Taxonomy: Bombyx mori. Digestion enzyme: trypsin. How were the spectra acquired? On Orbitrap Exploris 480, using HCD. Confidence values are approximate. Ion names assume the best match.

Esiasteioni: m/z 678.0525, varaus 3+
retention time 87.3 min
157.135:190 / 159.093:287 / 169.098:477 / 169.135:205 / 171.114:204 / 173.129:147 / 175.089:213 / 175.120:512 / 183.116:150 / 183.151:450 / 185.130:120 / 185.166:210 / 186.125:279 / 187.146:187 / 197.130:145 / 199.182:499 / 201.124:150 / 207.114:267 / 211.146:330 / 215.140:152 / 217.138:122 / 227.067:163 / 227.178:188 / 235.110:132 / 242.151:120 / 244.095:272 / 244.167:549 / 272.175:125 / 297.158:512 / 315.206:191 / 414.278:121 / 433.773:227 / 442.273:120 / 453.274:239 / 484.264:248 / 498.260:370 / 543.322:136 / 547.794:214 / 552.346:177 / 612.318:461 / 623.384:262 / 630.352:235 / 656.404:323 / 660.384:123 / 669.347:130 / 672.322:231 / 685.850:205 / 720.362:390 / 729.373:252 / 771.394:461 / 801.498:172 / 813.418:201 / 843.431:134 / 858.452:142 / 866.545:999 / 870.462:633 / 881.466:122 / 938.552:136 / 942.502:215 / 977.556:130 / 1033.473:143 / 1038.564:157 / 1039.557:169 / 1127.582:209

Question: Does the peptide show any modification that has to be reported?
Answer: No reportable modification.

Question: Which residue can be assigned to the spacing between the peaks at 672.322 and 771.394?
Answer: The gap comes to 99.072. The residue that fits is valine (V), residue mass 99.068.

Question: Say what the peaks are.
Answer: b2 = 171.114 | y2 = 244.167 | internal PAQ = 297.158 | y3 = 315.206 | y4 = 414.278 | y8^2+ = 433.773 | internal KDVV = 442.273 | internal PILE = 453.274 | b9^2+ = 484.264 | y5 = 543.322 | internal PILEV = 552.346 | internal PILEVA = 623.384 | y6 = 656.404 | b6 = 672.322 | b7 = 771.394 | y8 = 866.545 | b8 = 870.462 | y9-NH3 = 977.556 | b10 = 1038.564

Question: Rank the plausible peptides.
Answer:
  VAEEKDVVPAQPILEVAPK	99%

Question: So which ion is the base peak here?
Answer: The peak at m/z 866.545 is the ion y8, which here means the last 8 residues (PILEVAPK), charge 1+.

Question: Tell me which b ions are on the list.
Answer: b2, b6, b7, b8, b9 and b10.

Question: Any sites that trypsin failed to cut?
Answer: Yes, 1; the enzyme did not cut after K5.